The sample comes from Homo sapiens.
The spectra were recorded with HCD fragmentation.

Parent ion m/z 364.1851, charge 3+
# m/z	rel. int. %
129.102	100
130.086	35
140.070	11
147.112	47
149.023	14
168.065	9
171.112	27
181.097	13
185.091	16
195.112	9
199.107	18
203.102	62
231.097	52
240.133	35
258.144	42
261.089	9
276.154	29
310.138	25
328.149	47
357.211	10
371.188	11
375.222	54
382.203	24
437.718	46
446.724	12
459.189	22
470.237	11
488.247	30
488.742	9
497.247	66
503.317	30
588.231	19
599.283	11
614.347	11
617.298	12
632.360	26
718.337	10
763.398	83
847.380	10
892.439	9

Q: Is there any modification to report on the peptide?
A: No, none to report.

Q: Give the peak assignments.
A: {"147.11": "y1", "276.15": "y2", "375.22": "y3", "503.32": "y4", "632.36": "y5", "763.40": "y6", "382.20": "y6^2+", "892.44": "y7", "446.72": "y7^2+", "497.25": "y8^2+", "199.11": "b2", "328.15": "b3", "459.19": "b4", "588.23": "b5", "129.10": "y1-H2O", "130.09": "y1-NH3", "258.14": "y2-H2O", "357.21": "y3-H2O", "614.35": "y5-H2O", "437.72": "y7-H2O^2+", "488.25": "y8-H2O^2+", "181.10": "b2-H2O", "310.14": "b3-H2O", "171.11": "a2", "203.10": "int. TE-CO", "231.10": "int. TE", "261.09": "int. EM"}

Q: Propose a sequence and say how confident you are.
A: PTEMEKVEK
Confidence: confident